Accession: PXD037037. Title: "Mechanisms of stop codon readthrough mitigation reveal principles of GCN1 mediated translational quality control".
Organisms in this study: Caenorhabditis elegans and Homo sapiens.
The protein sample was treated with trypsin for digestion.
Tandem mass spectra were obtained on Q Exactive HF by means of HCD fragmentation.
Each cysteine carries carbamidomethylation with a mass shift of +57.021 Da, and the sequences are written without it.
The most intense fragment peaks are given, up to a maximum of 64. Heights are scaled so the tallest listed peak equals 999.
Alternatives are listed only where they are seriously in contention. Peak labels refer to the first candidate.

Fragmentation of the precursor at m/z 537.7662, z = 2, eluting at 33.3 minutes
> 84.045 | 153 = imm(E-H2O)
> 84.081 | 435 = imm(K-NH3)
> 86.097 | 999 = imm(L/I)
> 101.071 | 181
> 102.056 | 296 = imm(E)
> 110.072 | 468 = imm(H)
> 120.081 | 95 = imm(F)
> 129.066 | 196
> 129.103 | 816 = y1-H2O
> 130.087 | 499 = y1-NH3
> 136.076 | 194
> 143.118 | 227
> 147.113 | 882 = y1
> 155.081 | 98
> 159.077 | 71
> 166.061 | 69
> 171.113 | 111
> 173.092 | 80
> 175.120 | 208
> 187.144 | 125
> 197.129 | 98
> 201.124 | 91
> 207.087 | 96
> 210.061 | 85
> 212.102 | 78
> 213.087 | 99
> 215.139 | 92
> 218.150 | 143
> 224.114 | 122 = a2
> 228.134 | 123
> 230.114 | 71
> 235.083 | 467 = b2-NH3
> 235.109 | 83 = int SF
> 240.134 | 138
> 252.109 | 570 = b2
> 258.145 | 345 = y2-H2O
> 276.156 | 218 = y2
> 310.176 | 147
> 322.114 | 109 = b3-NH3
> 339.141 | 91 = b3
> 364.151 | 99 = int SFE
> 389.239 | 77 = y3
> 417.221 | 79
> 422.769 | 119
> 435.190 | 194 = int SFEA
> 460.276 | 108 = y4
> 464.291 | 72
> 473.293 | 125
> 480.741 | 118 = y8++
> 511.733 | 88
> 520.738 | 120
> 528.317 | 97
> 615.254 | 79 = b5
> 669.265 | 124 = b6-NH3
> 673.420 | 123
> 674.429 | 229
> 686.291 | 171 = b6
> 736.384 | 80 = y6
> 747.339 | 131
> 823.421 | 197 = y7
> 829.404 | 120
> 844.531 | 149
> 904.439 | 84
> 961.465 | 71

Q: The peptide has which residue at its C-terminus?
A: K = lysine.

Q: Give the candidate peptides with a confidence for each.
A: NHSFEAIEK
Certainty: 0.99

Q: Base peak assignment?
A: That's imm(L/I) at m/z 86.097, in other words the immonium ion of leucine or isoleucine.

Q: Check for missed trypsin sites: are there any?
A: No site was missed.

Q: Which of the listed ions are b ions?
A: b2, b3, b5 and b6.